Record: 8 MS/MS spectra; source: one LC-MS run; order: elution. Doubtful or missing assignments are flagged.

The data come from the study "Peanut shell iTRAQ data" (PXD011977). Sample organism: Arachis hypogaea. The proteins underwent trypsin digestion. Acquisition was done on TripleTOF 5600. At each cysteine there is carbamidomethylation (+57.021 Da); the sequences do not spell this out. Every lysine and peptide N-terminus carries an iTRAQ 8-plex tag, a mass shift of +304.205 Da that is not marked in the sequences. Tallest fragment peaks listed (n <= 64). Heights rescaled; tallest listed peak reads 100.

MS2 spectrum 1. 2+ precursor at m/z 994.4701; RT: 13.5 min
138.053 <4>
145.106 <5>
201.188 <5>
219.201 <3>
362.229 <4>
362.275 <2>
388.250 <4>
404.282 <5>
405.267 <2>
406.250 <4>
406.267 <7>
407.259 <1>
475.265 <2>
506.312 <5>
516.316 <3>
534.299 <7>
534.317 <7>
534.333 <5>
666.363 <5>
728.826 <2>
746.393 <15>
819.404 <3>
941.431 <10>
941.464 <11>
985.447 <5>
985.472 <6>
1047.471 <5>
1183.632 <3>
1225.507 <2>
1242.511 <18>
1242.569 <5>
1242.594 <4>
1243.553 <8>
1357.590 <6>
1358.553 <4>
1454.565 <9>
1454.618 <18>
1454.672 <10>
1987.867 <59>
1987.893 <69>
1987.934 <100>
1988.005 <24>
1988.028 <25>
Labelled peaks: {"y_6": 666.363, "y_9": 941.464, "y_13": 1357.590, "y_14": 1454.618, "b_1": 406.267, "b_2": 534.317, "b_4": 746.393, "b_7": 1047.471, "y_12-NH3": 1225.507, "b_2-H2O": 516.316, "prec-H2O++": 985.472, "prec": 1987.934}
Peptide: TQPN[Deamidated]GEDMGSLYSAGR
ID confidence: 0.75

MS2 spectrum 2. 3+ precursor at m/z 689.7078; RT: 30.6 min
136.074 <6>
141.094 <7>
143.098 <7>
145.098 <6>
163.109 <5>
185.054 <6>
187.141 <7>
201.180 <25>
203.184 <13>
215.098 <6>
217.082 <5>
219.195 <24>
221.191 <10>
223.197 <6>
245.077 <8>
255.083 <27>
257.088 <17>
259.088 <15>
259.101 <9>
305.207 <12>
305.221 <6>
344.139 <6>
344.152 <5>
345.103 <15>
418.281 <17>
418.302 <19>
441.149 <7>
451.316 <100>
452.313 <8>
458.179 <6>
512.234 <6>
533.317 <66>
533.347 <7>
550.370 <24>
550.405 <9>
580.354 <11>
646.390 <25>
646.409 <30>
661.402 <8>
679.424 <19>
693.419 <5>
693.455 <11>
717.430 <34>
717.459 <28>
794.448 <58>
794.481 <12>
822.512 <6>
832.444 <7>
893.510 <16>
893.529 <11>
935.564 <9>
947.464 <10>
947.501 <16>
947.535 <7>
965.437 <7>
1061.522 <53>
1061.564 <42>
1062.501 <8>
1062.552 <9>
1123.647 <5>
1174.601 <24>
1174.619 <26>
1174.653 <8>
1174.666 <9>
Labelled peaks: {"y_1": 451.316, "y_3": 679.424, "y_4": 794.448, "y_5": 893.529, "b_1": 418.302, "b_2": 533.317, "b_3": 646.409, "b_4": 717.459, "b_6": 947.501, "b_7": 1061.522, "b_8": 1174.619, "internal-DE-CO": 217.082, "internal-DE": 245.077, "internal-N[Deamidated]DN": 345.103}
Peptide: IDIAN[Deamidated]DNLVDEVK
ID confidence: 0.85
Other possibilities: IDIANDN[Deamidated]LVDEVK, probability 0.10
Mass error: -16.5 ppm

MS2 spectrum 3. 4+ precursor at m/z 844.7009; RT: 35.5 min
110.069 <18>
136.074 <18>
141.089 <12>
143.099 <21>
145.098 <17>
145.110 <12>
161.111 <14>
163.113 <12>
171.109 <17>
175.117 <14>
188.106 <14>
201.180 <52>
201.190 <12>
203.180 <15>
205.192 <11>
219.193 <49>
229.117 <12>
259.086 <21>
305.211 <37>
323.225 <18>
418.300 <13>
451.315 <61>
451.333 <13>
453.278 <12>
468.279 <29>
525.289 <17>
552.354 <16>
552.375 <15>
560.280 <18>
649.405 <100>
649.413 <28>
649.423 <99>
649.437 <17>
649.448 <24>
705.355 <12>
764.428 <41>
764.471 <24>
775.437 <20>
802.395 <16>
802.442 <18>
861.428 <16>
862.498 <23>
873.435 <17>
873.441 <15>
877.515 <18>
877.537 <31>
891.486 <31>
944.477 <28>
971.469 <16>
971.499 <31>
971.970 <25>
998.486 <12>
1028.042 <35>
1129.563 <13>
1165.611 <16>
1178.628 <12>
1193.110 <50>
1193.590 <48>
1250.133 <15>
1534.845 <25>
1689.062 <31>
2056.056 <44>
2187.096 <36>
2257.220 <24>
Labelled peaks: {"y_1": 451.315, "y_2": 552.375, "y_3": 649.423, "y_5": 877.537, "b_1": 468.279, "b_2": 525.289, "b_4": 802.395, "b_5": 873.441, "b_6": 944.477, "b_9": 1534.845, "b_12++": 971.499, "b_13++": 1028.042, "b_17++": 1193.110, "Y immonium": 136.074}
Peptide: YGYNAATGKYEDLMAAGIIDPTK selected as M+1
ID confidence: 0.70

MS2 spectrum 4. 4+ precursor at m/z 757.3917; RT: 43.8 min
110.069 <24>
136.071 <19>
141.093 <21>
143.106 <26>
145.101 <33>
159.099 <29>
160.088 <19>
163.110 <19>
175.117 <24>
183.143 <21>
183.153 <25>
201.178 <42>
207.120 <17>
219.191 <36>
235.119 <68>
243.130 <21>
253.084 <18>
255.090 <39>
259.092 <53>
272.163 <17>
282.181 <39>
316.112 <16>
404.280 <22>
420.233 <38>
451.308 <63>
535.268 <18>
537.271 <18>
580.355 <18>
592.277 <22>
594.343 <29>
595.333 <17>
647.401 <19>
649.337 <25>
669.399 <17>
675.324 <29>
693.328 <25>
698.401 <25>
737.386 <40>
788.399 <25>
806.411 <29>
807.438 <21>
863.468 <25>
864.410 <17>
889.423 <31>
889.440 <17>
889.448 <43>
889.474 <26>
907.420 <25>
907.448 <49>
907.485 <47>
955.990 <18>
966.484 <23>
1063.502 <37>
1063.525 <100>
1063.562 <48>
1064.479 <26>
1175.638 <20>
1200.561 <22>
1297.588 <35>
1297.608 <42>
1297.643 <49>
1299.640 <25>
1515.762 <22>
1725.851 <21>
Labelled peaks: {"y_1": 175.117, "y_7": 737.386, "y_11": 1063.525, "y_12": 1200.561, "y_13": 1297.643, "y_17": 1725.851, "b_1": 420.233, "b_2": 535.268, "b_3": 592.277, "b_4": 693.328, "b_5": 806.411, "b_6": 907.485, "b_4-H2O": 675.324, "b_5-H2O": 788.399, "b_6-H2O": 889.448, "H immonium": 110.069}
Peptide: N[Deamidated]DGTLTPLAIELSVPHPGGDTFGAVSR
ID confidence: 0.90
Mass error: -9.5 ppm

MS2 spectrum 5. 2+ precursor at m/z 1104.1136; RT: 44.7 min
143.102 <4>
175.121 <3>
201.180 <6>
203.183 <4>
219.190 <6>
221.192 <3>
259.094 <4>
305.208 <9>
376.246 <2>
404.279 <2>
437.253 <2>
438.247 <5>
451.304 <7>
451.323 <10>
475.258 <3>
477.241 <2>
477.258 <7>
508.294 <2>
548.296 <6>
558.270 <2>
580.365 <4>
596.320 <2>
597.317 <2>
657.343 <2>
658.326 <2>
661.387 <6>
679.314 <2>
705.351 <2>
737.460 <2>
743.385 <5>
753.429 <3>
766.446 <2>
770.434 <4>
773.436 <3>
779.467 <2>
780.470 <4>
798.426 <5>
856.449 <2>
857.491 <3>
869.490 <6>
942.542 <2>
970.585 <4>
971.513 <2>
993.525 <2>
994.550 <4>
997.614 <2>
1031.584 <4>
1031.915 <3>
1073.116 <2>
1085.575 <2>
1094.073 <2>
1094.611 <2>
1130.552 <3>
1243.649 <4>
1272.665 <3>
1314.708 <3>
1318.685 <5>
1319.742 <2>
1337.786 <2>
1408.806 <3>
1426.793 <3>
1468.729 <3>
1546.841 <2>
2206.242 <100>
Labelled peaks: {"y_1": 451.323, "y_2": 580.365, "y_4": 780.470, "y_9": 1337.786, "y_10": 1408.806, "y_11++": 773.436, "b_2": 477.258, "b_3": 548.296, "b_4": 661.387, "b_5": 798.426, "b_6": 869.490, "b_10++": 657.343, "b_11": 1426.793, "y_9-H2O": 1319.742, "prec-H2O++": 1094.611, "prec": 2206.242}
Peptide: GDALHAMELALSLEK selected as M+1
ID confidence: 0.99

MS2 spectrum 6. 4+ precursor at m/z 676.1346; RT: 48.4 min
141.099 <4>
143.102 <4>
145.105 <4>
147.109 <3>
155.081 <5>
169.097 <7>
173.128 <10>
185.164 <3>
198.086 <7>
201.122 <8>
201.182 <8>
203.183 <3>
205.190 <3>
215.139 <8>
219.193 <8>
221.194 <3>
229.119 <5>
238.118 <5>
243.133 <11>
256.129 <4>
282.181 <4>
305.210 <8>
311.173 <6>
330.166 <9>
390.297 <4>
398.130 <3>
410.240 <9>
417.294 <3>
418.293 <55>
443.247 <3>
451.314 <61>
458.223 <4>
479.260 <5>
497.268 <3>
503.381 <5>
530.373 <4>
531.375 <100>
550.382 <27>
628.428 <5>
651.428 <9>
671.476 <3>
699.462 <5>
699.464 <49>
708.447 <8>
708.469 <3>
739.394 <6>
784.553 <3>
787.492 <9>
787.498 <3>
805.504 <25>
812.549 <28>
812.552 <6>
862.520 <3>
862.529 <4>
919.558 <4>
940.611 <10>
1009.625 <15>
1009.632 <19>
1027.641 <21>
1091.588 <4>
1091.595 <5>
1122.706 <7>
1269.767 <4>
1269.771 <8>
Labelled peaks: {"y_1": 451.314, "y_2": 550.382, "y_3": 651.428, "y_4": 708.447, "y_5": 805.504, "y_6": 862.529, "y_7": 919.558, "y_9": 1091.595, "b_1": 418.293, "b_2": 531.375, "b_3": 628.428, "b_4": 699.464, "b_5": 812.552, "b_6": 940.611, "b_7": 1027.641, "b_9": 1269.771, "y_5-H2O": 787.498, "b_7-H2O": 1009.632, "b_8-H2O": 1122.706, "a_1": 390.297, "a_2": 503.381, "a_4": 671.476, "a_5": 784.553, "internal-GP": 155.081, "internal-PA": 169.097, "internal-SI-CO": 173.128, "internal-SI": 201.122, "internal-IE-CO": 215.139, "internal-VE": 229.119, "internal-PGT-H2O": 238.118, "internal-IE": 243.133, "internal-PGT": 256.129, "internal-IPA": 282.181, "internal-SIE": 330.166, "internal-PAIQ": 410.240, "internal-SIEI": 443.247, "internal-QSIE": 458.223, "internal-PAIQS": 497.268, "tag ion": 305.210}
Peptide: LIPAIQSIEIVEGN[Deamidated]GGPGTVK
ID confidence: 0.95
Mass error: -15.9 ppm

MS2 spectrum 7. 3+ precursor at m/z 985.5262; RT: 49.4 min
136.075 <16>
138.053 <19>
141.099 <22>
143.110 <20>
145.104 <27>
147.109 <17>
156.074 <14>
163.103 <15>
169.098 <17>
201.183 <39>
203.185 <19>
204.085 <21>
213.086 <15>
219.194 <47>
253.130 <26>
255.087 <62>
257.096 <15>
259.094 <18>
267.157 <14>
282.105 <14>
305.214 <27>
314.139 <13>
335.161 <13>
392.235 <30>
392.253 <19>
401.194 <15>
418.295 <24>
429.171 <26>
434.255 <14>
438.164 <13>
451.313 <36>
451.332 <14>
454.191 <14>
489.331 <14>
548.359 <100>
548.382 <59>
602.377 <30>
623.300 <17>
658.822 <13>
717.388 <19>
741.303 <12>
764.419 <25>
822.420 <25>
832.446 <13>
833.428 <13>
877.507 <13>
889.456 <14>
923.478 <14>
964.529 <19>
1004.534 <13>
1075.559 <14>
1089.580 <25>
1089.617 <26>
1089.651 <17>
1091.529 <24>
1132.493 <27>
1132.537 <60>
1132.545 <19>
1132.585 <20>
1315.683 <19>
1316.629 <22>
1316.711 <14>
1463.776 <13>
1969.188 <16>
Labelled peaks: {"y_1": 451.313, "y_2": 548.382, "y_7": 1089.617, "b_3": 602.377, "b_5": 832.446, "b_6": 889.456, "b_9": 1132.545, "tag ion": 305.214}
Peptide: SPIDN[Deamidated]GADGIAFFIAAPDSEIPK
ID confidence: 0.70

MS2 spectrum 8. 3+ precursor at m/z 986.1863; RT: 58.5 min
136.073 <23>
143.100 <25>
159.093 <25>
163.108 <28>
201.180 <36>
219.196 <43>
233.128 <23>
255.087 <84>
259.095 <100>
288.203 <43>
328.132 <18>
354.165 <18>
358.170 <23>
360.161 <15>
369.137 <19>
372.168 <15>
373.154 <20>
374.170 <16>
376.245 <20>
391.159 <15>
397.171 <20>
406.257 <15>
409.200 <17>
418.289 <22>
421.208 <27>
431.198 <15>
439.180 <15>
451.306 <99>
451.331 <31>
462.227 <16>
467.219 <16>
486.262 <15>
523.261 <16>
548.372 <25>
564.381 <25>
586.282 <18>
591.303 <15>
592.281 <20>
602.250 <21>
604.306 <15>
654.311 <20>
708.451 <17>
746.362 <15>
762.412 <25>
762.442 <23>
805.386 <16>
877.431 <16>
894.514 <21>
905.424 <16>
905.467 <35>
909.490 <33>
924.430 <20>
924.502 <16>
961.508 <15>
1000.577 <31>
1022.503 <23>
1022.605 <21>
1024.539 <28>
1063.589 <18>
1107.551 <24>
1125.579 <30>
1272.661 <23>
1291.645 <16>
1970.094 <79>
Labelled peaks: {"y_1": 451.331, "y_4": 708.451, "y_6": 1000.577, "b_1": 406.257, "b_4": 762.442, "b_5": 909.490, "b_6": 1024.539, "b_7": 1125.579, "b_8": 1272.661, "b_7-H2O": 1107.551, "Y immonium": 136.073}
Peptide: TINEFDTFQDVLDIYEGSLK selected as M+1
ID confidence: 0.70